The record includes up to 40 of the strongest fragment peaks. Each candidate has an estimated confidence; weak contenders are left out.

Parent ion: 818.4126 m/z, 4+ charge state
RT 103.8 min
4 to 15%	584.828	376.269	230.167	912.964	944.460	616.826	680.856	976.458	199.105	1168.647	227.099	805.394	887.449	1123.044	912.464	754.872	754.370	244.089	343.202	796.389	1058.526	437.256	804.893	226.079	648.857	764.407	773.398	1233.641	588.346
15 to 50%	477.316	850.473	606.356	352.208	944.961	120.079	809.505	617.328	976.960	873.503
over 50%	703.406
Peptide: (+229.16)-M(+15.99)RNIIPFDQM(+15.99)TIDDLNEIFPETK(+229.16)
ID confidence: 99%
Calculated monoisotopic mass: 3269.6718 Da; Precursor error: -15.4 ppm; Explained intensity: 77%; Backbone bonds with an ion: 11 of 22; From protein: ATP synthase peripheral stalk subunit d, mitochondrial (Atp5pd, Q9DCX2); Taxon: Mus musculus
What each peak is:
120.079,Imm-F
199.105,int(PE-CO)
227.099,int(PE)
230.167,whole tag
244.089,int(DQ)
343.202,y4-H2O++
352.208,y4++
376.269,y1
437.256,b5++
477.316,y2
588.346,y3-H2O
606.356,y3
616.826,b8++
617.328,b8++ isotope
680.856,b9++
703.406,y4
754.370,b10++
754.872,b10++ isotope
804.893,b11++
805.394,b11++ isotope
809.505,b5-CH4SO
850.473,y5
873.503,b5
976.458,b14++
976.960,b14++ isotope
1168.647,b8-CH4SO

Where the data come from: Biological source: Mus musculus. The sample: run type: fraction series; material: striatum; mixed conditions: vehicle + L-dopa and sitagliptin + L-dopa; fraction: fraction 05. The proteins had been digested by trypsin. The measurements used Orbitrap Exploris 240 as the mass spectrometer and HCD for fragmentation.